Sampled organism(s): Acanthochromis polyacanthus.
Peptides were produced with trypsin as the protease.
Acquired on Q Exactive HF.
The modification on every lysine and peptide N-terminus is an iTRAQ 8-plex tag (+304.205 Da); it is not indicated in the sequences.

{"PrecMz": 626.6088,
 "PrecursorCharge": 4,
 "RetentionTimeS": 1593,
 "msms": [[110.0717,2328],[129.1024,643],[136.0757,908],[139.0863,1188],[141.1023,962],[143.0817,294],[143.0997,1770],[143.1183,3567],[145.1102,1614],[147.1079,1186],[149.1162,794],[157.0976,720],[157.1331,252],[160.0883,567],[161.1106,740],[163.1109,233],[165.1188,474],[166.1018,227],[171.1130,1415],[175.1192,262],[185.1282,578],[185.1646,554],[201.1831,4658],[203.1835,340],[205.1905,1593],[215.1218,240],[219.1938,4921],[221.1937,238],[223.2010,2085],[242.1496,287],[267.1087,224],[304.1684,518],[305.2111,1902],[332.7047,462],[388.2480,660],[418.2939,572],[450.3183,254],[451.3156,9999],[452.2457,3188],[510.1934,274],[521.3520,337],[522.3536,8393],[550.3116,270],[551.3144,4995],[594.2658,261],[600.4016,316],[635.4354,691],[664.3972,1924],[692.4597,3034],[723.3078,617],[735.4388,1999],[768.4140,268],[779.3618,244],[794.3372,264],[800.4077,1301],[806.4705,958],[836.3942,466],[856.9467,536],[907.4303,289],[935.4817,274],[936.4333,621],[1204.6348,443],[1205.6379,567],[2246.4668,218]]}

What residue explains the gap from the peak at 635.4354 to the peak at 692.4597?
The difference is 57.0243, which corresponds to glycine (G), residue mass 57.0215.

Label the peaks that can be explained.
451.3156	y_1 +K
522.3536	y_2 +A
635.4354	y_3 +L
692.4597	y_4 +G
452.2457	b_1 +M[Oxidation]
551.3144	b_2 +V
664.3972	b_3 +L
735.4388	b_4 +A
806.4705	b_5 +A
800.4077	b_13++
856.9467	b_14++ +L
600.4016	b_3-CH4SO
129.1024	internal GV-CO
143.0817	internal AA
143.1183	internal GL-CO
157.0976	internal GV
157.1331	internal LA-CO
171.1130	internal GL
185.1282	internal LA
242.1496	internal GLA
267.1087	internal HE
510.1934	internal NHEE
110.0717	H immonium
305.2111	tag ion

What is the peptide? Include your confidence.
M[Oxidation]VLAAAGGVNHEELVGLAK, firm, 99%

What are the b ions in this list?
b1, b2, b3, b4, b5, b13 and b14.

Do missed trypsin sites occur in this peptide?
No, none.